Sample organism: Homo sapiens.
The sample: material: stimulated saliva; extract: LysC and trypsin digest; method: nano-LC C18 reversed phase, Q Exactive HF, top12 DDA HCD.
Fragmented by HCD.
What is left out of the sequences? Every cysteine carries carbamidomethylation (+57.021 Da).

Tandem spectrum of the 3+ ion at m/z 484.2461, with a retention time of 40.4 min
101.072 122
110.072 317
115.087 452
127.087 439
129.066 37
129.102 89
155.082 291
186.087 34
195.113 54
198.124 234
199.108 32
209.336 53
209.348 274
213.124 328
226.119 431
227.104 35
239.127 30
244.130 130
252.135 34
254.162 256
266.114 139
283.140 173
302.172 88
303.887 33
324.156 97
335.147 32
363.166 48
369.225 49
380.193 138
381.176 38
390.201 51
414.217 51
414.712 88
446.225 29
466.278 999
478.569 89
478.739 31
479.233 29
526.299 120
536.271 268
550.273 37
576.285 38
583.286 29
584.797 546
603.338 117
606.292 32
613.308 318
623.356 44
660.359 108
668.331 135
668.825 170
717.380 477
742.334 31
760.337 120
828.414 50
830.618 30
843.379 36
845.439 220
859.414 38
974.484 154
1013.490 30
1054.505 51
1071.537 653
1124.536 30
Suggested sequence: PQGPPQ[Deamidated]QGGHPRPP, probability 0.99
Elemental formula: C63H95N21O19
Theoretical neutral mass: 1449.7113 Da
Precursor error: +3.6 ppm
Backbone bonds with an ion: 12 of 13
Protein's organism: Homo sapiens
Measured neutral mass: 1449.716 Da
Order taken from the database: P1-Q2
Fragment matches:
| m/z | ion |
|---|---|
| 213.124 | y2 |
| 369.225 | y3 |
| 466.278 | y4 |
| 603.338 | y5 |
| 302.172 | y5(2+) |
| 660.359 | y6 |
| 717.380 | y7 |
| 845.439 | y8 |
| 974.484 | y9 |
| 1071.537 | y10 |
| 536.271 | y10(2+) |
| 584.797 | y11(2+) |
| 390.201 | y11(3+) |
| 613.308 | y12(2+) |
| 226.119 | b2 |
| 283.140 | b3 |
| 380.193 | b4 |
| 606.292 | b6 |
| 668.331 | b13(2+) |
| 195.113 | y2-H2O |
| 828.414 | y8-NH3 |
| 414.712 | y8-NH3(2+) |
| 479.233 | y9-NH3(2+) |
| 1054.505 | y10-NH3 |
| 576.285 | y11-NH3(2+) |
| 668.825 | y13-NH3(2+) |
| 266.114 | b3-NH3 |
| 363.166 | b4-NH3 |
| 198.124 | a2 |
| 478.569 | precursor-NH3(3+) |
| 127.087 | GP-CO internal |
| 155.082 | GP internal |
| 186.087 | QG internal |
| 199.108 | PQ[Deamidated]-CO internal |
| 227.104 | PQ[Deamidated] internal |
| 252.135 | GPP internal |
| 254.162 | PR internal |
| 324.156 | PPQ[Deamidated] internal |
| 381.176 | GPPQ[Deamidated] internal |
| 101.072 | imm(Q) |
| 110.072 | imm(H) |